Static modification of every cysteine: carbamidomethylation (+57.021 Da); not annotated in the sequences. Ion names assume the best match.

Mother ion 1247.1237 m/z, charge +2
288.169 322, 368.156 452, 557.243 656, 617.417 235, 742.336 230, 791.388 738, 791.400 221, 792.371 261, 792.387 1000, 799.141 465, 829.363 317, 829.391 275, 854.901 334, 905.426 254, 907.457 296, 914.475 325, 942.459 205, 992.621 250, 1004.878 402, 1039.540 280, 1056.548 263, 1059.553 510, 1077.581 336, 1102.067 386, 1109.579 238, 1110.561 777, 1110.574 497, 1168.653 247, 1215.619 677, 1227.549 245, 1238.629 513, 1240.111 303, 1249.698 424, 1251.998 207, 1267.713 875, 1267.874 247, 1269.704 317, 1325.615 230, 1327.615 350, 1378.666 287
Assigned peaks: 791.40 y6; 905.43 y7 +N; 1325.62 y11; 1109.58 y20++; 742.34 b8; 829.39 b9 +S; 942.46 b10 +I; 1168.65 b12 +LL; 1267.71 b13 +V; 1077.58 y20-CH4SO++; 1249.70 b13-H2O; 914.48 a10; 1238.63 prec-NH3++
Sequence: AGM[+15.9949]PALQGSILLVSM[+15.9949]SNPQYDIR
Probability: 0.90
Mods: oxidation on M3 and oxidation on M15; Molecular formula: C107H177N29O35S2; Calculated monoisotopic mass: 2492.2403 Da; Mass error: -3.0 ppm; Backbone bonds with an ion: 8 of 22; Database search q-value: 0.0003; Observed mass: 2492.233 Da

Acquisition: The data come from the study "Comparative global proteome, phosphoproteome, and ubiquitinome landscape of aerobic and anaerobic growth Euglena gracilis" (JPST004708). Organism(s): Euglena gracilis. Experimental condition: strain: NIES-48; material: cells; treatment: anaerobic (sealed, dark, no shaking, 2 days); medium: nitrogen-free modified Cramer-Myers medium pH 3.5; extract: K-epsilon-GG ubiquitin remnant peptide enrichment; method: timsTOF HT, 60 min gradient, DDA. Protease used: trypsin.